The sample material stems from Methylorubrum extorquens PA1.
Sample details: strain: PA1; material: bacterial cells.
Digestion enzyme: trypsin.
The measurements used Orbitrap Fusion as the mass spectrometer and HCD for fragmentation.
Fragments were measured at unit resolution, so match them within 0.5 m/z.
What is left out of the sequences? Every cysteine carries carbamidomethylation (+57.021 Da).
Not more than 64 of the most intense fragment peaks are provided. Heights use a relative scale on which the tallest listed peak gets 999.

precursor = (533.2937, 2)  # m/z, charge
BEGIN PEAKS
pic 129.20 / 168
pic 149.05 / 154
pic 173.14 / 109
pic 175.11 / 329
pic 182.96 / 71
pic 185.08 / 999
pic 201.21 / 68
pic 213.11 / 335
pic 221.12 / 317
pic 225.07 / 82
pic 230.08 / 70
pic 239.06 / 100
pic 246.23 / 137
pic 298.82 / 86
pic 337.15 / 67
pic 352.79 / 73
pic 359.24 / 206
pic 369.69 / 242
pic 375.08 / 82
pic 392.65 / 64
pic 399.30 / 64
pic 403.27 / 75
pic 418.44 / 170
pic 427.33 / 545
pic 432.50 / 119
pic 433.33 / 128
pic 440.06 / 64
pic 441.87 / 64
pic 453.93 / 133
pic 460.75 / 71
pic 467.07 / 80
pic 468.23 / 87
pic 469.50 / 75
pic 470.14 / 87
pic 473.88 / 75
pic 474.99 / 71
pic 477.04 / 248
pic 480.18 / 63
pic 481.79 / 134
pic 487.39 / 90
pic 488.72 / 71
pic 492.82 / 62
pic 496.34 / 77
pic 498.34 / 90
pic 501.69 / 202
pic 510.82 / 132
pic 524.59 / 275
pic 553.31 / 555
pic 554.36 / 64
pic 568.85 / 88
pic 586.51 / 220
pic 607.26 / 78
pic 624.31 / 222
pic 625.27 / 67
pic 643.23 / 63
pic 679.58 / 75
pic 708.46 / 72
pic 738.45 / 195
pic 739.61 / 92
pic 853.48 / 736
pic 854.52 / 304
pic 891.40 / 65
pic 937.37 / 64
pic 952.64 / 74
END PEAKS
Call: LVDNAGHLAR [0.99]
Modifications: none | Elemental formula: C45H76N16O14 | Monoisotopic mass: 1064.5727 Da | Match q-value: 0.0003 | Measured neutral mass: 1064.573 Da | Residues the ladder does not order: none
Annotated peaks:
* 175.11 = y1
* 185.08 = a2
* 213.11 = b2
* 246.23 = y2
* 359.24 = y3
* 369.69 = y7(2+)
* 427.33 = y8(2+)
* 477.04 = y9(2+)
* 496.34 = y4
* 524.59 = parent-H2O(2+)
* 553.31 = y5
* 554.36 = y5 iso1
* 607.26 = y6-NH3
* 624.31 = y6
* 625.27 = y6 iso1
* 738.45 = y7
* 739.61 = y7 iso1
* 853.48 = y8
* 854.52 = y8 iso1
* 891.40 = b9
* 952.64 = y9